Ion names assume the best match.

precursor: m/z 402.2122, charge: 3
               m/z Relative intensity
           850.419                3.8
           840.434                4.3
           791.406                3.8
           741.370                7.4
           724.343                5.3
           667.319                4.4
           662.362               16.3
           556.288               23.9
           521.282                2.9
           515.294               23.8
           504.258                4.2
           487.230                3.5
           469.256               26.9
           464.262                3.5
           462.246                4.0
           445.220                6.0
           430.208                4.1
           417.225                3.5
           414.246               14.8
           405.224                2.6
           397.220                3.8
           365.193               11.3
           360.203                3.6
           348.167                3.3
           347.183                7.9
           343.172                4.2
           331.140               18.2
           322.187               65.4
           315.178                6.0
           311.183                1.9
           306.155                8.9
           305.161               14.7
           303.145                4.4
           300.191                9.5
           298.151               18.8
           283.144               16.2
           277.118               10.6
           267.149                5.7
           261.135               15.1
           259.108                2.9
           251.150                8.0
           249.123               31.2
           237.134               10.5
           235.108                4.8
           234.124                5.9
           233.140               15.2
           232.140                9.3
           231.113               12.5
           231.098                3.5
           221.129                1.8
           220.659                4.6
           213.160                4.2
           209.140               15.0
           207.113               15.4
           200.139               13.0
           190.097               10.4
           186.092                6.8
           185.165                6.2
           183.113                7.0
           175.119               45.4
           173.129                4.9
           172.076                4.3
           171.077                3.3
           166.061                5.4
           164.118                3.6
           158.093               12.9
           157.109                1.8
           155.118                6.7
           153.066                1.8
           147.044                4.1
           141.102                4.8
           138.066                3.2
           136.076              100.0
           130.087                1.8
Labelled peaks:
175.119: y1
322.187: y2
469.256: y3
556.288: y4
741.370: y6
840.434: y7
365.193: b3
464.262: b4
521.282: b5
157.109: y1-H2O
158.093: y1-NH3
305.161: y2-NH3
667.319: y5-NH3
724.343: y6-NH3
347.183: b3-H2O
348.167: b3-NH3
504.258: b5-NH3
200.139: a2
Shortlist:
1. NIHVGQSFFR 99%
Modifications: none | Chemical formula: C55H81N17O14 | Calculated mass: 1203.6149 Da | Precursor error: -0.1 ppm | Bond coverage: 7 of 9 | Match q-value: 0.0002 | Neutral mass: 1203.615 Da | Residues whose order the peaks leave open: N1-H3

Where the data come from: The sample was sourced from Equus caballus. Conditions of this sample: material: synovial fluid; health: healthy; collection: post mortem, abattoir; extract: ProteoMiner low-abundance protein enrichment, on-bead tryptic digest. Protein cleavage by trypsin. Acquisition instrument: Q Exactive.